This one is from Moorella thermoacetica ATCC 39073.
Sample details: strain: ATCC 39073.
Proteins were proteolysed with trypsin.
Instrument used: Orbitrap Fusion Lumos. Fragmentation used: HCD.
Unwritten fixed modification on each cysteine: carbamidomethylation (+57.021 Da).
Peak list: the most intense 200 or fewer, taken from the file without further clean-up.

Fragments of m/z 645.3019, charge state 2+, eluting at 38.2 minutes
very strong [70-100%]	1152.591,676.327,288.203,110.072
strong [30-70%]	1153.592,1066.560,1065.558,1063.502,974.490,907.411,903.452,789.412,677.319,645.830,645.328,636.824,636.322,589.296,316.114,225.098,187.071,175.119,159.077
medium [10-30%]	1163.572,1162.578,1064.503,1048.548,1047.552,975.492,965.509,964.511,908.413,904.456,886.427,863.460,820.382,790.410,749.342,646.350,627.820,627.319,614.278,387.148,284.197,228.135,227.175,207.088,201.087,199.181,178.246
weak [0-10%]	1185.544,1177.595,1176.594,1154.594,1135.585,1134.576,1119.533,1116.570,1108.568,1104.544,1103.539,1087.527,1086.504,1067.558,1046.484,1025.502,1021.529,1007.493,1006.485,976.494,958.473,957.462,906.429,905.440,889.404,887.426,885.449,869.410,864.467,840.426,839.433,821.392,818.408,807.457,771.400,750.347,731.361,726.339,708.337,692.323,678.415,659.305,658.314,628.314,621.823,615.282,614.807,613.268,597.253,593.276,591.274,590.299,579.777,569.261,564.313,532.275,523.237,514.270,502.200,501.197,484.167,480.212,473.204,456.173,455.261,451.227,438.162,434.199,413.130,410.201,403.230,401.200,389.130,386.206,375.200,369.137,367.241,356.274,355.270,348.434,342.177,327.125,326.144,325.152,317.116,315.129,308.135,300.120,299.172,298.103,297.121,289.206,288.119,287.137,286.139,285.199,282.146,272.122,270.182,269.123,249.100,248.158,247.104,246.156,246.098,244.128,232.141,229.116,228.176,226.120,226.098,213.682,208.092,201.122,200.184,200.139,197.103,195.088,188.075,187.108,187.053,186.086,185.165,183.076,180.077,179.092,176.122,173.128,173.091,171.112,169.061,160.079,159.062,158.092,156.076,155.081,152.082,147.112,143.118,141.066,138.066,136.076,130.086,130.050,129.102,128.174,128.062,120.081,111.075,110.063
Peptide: DAEANLSGEDIR
ID confidence: very strong
Modifications: none
Monoisotopic mass: 1288.5895 Da
Precursor mass error: -0.2 ppm
Matched intensity: 35%
Residues the ladder does not order: D1-A2
Identified fragments: 175.119 y1, 288.203 y2, 403.230 y3, 532.275 y4, 589.296 y5, 676.327 y6, 789.412 y7, 903.452 y8, 974.490 y9, 1103.539 y10, 187.071 b2, 316.114 b3, 387.148 b4, 501.197 b5, 614.278 b6, 158.092 y1-17, 386.206 y3-17, 658.314 y6-18, 659.305 y6-17, 771.400 y7-18, 885.449 y8-18, 886.427 y8-17, 957.462 y9-17, 1086.504 y10-17, 169.061 b2-18, 298.103 b3-18, 369.137 b4-18, 484.167 b5-17, 597.253 b6-17, 159.077 a2, 288.119 a3, 272.122 int(AEA), 297.121 int(EAN-18), 299.172 int(ANL), 315.129 int(EAN), 389.130 int(SGED), 160.079 a2 isotope, 176.122 y1 isotope, 188.075 b2 isotope, 289.206 y2 isotope, 317.116 b3 isotope, 590.299 y5 isotope, 615.282 b6 isotope, 790.410 y7 isotope, 887.426 y8-17 isotope, 904.456 y8 isotope, 958.473 y9-17 isotope, 975.492 y9 isotope, 976.494 y9 2nd isotope, 1104.544 y10 isotope
Likely co-fragmented peptide: ILGVSAGTTDEAR/2 at m/z 645.34, with 227.175 b2, 246.156 y2, 284.197 b3, 375.200 y3, 591.274 y5, 692.323 y6, 749.342 y7, 820.382 y8, 907.411 y9, 1006.485 y10, 1063.502 y11, 1176.594 y12